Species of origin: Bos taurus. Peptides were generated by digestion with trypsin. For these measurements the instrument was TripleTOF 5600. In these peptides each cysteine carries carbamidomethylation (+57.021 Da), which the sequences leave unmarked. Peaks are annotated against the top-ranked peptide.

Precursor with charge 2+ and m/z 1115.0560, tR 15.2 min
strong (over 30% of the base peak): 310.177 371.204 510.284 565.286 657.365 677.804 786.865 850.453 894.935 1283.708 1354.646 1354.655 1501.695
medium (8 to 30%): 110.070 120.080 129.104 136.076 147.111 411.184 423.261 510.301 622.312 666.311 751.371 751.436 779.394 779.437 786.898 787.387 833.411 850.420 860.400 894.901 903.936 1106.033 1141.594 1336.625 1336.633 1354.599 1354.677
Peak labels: 110.070 immonium H, 120.080 immonium F, 136.076 immonium Y, 147.111 y1, 310.177 y2, 371.204 b3, 423.261 y3, 510.301 y4, 565.286 b5, 657.365 y5, 786.865 b15++, 833.411 b8-NH3, 850.453 b8, 860.400 b16++, 894.935 b17-H2O++, 903.936 b17++, 1106.033 p-H2O++, 1336.625 b13-H2O, 1354.646 b13, 1501.695 b14
Proposed peptide: RVDGHTLASSNTDFAFSLYK
Probability: 0.99
Lower-ranked matches: -
Modifications: none
Calculated monoisotopic mass: 2228.0862 Da
Intensity explained: 56%
Cleavages seen: 10 of 19
Precursor neutral mass: 2228.097 Da
Order not shown by the fragments: R1-D3, G4-H5, T6-A8, S9-D13